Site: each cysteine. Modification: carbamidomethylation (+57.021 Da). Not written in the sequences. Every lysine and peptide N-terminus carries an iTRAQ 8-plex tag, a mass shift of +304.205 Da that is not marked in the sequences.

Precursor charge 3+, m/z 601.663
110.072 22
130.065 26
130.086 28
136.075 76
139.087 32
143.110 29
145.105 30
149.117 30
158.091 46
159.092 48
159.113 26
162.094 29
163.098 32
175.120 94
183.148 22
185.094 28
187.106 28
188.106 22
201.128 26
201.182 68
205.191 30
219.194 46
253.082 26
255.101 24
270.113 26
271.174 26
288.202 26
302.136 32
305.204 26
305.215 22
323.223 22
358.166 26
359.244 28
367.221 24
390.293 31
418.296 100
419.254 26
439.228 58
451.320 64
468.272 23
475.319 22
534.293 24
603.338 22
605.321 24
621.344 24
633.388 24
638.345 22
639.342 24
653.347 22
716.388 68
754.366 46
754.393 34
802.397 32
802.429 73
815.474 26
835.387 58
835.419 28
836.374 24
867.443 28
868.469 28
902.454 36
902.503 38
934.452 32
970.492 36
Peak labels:
175.120 y(1) +R
288.202 y(2) +I
359.244 y(3) +A
716.388 y(6) +DIE
815.474 y(7) +V
902.503 y(8) +S
418.296 b(1) +L
475.319 b(2) +G
802.429 b(5) +PDD
158.091 y(1)-17
271.174 y(2)-17
302.136 int. DVS
305.215 whole tag
Proposed peptide: LGPDDVSVDIEAIR - 0.99
Modified residues: only the fixed ones; Molecular formula: C71[13C]7H131N20[15N]O27; Explained intensity: 27%; Backbone bonds with an ion: 9 of 13; Protein: Ubiquitin-protein ligase E3A (UBE3A, A0ABI7XAC8); Position in protein: 273-286; Organism: Felis catus; Order not fixed by the main ion series: P3-D5, D9-E11

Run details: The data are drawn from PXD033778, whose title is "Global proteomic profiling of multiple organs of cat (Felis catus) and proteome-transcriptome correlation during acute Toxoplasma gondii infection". The sample is from Felis catus. Experimental condition: time: 7 days post-infection. The protein sample was treated with trypsin for digestion. Run on TripleTOF 5600.